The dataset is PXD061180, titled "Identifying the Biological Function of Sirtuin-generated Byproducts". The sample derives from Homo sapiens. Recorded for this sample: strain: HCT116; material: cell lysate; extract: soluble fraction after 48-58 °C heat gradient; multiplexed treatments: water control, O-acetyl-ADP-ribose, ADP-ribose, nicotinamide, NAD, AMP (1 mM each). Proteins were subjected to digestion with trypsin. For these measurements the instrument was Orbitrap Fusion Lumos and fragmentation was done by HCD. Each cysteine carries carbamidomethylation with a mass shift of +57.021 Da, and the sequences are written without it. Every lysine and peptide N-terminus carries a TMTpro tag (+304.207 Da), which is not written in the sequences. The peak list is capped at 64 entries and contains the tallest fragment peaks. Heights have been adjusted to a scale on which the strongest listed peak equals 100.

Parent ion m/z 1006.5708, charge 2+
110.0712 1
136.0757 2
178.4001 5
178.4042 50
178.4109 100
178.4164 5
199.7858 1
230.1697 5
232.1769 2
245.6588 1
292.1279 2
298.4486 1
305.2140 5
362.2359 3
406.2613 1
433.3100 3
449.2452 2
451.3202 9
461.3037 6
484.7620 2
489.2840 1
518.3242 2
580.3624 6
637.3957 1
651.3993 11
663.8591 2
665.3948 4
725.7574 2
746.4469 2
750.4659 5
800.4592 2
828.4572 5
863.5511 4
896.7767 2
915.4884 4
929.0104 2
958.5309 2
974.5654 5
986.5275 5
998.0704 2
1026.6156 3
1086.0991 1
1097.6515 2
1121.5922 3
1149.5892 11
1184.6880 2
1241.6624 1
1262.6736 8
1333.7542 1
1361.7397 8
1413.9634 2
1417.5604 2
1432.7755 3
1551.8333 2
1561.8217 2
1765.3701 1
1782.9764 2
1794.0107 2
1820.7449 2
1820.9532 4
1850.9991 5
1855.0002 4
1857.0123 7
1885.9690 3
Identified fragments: 651.3993 y3; 1149.5892 b8; 451.3202 y1; 1361.7397 b10; 1262.6736 b9; 461.3037 b2; 580.3624 y2; 750.4659 y4; 986.5275 b7; 828.4572 b5; 305.2140 intact tag; 915.4884 b6; 863.5511 y5; 665.3948 b4; 1026.6156 y6; 362.2359 b1; 1121.5922 a8; 433.3100 a2; 1432.7755 b11; 1184.6880 y8; 958.5309 a7; 1561.8217 b12; 1097.6515 y7; 518.3242 b3; 1551.8333 y11; 136.0757 imm. Y; 800.4592 a5; 1333.7542 a10; 637.3957 a4
Proposed peptide: GVGFYSAYLVAEK
Conf.: near certain
Could also be: -
Calculated mass: 2011.1276 Da; Mass error: -0.3 ppm; Measured neutral mass: 2011.127 Da